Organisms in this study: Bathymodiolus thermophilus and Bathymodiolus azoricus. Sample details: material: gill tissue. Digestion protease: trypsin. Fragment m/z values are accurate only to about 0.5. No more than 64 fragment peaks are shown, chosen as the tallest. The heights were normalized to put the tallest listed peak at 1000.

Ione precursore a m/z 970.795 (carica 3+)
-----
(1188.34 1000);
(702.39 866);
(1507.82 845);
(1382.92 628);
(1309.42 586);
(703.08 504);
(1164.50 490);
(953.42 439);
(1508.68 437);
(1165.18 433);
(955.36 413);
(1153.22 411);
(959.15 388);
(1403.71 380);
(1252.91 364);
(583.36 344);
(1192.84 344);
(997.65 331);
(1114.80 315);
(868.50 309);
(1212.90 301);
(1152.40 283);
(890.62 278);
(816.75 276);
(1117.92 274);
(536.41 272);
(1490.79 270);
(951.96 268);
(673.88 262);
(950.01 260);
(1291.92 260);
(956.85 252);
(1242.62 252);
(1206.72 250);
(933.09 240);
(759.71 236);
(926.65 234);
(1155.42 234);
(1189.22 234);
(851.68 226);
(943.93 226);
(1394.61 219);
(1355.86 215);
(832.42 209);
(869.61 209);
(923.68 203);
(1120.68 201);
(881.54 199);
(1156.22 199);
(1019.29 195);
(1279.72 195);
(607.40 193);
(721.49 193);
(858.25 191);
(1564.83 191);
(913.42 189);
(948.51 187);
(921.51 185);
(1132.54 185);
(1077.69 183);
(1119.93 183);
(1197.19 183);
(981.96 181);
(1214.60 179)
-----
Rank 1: ASVAVVDDDM[Oxidation]IFDIGPDSAQQLAEIM[Oxidation]K [good, 90%]
Elemental formula: C124H200N30O46S2; Explained intensity: 44%; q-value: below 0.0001; Order not shown by the fragments: A1-A4, D9-M10, P16-L22
Peak assignments:
  536.41 y4
  607.40 y5
  673.88 y12++
  1403.71 y13
  702.39 y13++
  816.75 y15++
  1077.69 y19++
  1192.84 y21++
  1291.92 y23++
  1019.29 b10
  1132.54 b11
  1279.72 b12
  1394.61 b13
  1507.82 b14
  1564.83 b15
  1152.40 b22++
  1188.34 b23++
  1252.91 b24++
  1309.42 b25++
  1382.92 b26++
  923.68 b18-H2O++
  959.15 b19-H2O++
  1508.68 b14 isotope